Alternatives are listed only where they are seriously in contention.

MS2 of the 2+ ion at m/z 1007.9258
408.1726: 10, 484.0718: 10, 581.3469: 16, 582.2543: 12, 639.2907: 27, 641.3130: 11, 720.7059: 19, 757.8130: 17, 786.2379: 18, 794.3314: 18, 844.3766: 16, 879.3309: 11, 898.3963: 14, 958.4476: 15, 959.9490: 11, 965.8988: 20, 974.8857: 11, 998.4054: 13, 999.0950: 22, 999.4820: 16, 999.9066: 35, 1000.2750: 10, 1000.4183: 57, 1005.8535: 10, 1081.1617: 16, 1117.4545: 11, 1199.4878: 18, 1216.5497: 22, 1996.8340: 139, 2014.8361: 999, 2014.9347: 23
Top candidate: EMIQHC[Carbamidomethyl]VNANIDEAY[Phospho]K, about even
Measured neutral mass: 2013.837 Da
Explained peaks:
2014.8361 → parent
639.2907 → b5
1199.4878 → y10-NH3
898.3963 → b7
1117.4545 → y9

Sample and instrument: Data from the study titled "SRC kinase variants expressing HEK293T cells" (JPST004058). The sample was sourced from Homo sapiens. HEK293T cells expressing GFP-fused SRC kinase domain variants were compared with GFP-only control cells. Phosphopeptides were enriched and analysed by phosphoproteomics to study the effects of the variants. The sample: strain: HEK293T; material: cell lysate; extract: TiO2 phosphopeptide enrichment. The digesting enzyme was trypsin.